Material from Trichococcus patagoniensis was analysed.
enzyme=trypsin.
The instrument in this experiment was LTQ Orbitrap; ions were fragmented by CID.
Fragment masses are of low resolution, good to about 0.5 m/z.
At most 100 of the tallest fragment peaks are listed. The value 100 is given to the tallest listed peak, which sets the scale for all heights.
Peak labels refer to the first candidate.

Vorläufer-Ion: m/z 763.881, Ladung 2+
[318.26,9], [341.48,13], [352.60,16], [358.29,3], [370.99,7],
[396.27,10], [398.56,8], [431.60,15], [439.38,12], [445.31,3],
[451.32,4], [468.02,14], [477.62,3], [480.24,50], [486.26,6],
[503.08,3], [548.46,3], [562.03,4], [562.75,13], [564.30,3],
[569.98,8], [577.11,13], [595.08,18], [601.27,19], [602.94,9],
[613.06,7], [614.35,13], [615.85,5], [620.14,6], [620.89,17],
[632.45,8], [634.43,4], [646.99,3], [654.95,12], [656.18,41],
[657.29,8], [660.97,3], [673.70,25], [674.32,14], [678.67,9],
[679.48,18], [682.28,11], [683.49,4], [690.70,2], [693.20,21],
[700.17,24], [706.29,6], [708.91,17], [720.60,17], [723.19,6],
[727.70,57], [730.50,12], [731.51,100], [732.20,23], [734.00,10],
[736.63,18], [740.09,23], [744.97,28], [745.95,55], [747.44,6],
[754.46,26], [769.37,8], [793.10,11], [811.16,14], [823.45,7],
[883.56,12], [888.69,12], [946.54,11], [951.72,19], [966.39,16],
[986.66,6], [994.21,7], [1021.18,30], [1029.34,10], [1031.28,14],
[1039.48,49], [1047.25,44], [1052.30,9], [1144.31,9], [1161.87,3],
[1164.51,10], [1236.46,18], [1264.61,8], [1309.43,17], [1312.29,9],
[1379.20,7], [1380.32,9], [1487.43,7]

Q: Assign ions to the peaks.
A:
480.24: y4
740.09: y6 +M(ox)I
811.16: y7 +A
1039.48: y9 +DL
613.06: y11 2+ +SV
1312.29: y12 +S
602.94: b6
1047.25: b10
1309.43: b12 +DM(ox)
1380.32: b13 +A
723.19: y6-NH3
370.99: b4-H2O
769.37: b8-H2O
1029.34: b10-H2O
1144.31: b11-H2O

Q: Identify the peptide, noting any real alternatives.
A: TLSSVDLAM(ox)IDM(ox)AK
Conf.: 98%
Not ruled out: none found

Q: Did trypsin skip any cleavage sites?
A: Zero missed sites.